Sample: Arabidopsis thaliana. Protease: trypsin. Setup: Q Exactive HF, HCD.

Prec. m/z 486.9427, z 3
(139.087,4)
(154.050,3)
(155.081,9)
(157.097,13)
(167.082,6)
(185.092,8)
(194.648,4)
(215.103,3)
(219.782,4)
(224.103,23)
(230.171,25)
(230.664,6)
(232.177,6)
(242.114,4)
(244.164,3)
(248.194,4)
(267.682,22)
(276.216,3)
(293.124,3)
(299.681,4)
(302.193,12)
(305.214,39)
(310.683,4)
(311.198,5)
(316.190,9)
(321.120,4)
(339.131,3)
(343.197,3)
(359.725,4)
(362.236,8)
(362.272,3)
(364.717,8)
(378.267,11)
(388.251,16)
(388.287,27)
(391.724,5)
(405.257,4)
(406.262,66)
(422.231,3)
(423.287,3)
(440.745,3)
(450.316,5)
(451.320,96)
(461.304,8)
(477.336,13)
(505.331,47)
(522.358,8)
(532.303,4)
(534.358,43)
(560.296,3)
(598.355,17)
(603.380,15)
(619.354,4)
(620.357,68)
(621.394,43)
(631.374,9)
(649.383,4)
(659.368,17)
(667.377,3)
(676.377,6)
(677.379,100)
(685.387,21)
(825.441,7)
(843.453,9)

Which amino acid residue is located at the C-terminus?
Lysine, K.

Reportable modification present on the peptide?
Yes, record a TMTpro tag on the N-terminus, oxidation on M7 and a TMTpro tag on K8.

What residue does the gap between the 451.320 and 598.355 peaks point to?
Gap 147.035: methionine (M) with oxidation, residue mass 147.035.

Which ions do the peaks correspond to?
155.081 is int. GP; 157.097 is int. PS-CO; 167.082 is int. PS-H2O; 185.092 is int. PS; 215.103 is int. VD; 224.103 is int. GPS-H2O; 242.114 is int. GPS; 267.682 is y2-CH4SO^2; 299.681 is y2^2; 305.214 is cleaved tag; 311.198 is y3-CH4SO^2; 343.197 is y3^2; 359.725 is y4-CH4SO^2; 378.267 is a1; 391.724 is y4^2; 406.262 is b1; 451.320 is y1; 477.336 is a2; 505.331 is b2; 534.358 is y2-CH4SO; 598.355 is y2; 620.357 is b3; 649.383 is a4; 659.368 is b4-H2O; 667.377 is y3-H2O; 677.379 is b4; 685.387 is y3; 843.453 is b6-H2O

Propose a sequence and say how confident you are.
(tmtpro)-TVDGPSM(ox)K(tmtpro) (99%)

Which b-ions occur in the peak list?
b1, b2, b3 and b4.

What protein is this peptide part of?
Glyceraldehyde-3-phosphate dehydrogenase GAPC2, cytosolic (GAPC2, Q9FX54), residues 191 to 198 (not unique: other genes encoding it, 12).

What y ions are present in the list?
y1, y2, y3 and y4.